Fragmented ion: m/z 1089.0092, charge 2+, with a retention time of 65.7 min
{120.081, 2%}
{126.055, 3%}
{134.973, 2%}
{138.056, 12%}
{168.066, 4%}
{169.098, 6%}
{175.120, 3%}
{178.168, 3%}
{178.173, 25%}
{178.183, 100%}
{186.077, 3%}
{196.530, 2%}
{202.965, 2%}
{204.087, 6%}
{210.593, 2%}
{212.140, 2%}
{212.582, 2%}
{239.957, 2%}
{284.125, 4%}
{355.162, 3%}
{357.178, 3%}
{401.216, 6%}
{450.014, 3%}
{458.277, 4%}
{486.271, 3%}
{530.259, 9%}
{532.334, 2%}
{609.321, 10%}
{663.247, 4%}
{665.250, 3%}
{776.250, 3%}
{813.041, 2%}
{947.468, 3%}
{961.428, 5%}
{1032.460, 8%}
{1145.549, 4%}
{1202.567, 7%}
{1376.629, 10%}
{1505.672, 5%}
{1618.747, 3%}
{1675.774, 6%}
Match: ADPAFGLESSGIAGTASDEPER
Confidence: high, 99%
Chemical formula: C91H141N25O37
Theoretical neutral mass: 2175.9920 Da
Backbone bonds with an ion: 13 of 21
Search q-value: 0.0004
Protein: SWI/SNF complex subunit SMARCC2 (Smarcc2, Q6PDG5)
Neutral mass: 2176.004 Da
Residues the ladder does not order: A1-P3, G14-D18, P20-E21
Peak labels:
1376.629  y14+
530.259  y4+
1032.460  b11+
1202.567  y12+
401.216  y3+
1675.774  y17+
1505.672  y15+
961.428  y9+
1145.549  b12+
284.125  b3+
175.120  y1+
355.162  b4+
486.271  internal PAFGL
1618.747  y16+
120.081  imm. F

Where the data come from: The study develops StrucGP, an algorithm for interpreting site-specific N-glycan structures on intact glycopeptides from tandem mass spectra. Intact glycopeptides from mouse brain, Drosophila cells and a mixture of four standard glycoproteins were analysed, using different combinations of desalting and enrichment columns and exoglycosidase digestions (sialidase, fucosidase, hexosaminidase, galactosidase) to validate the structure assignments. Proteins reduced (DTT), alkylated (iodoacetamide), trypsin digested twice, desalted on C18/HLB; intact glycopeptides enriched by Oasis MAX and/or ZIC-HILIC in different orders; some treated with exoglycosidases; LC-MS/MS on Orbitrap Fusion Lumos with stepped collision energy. Conditions of this sample: organism: Mus musculus; material: brain; treatment: fucosidase. Digestion was done with trypsin. Instrument: Orbitrap Fusion Lumos; fragmentation: HCD.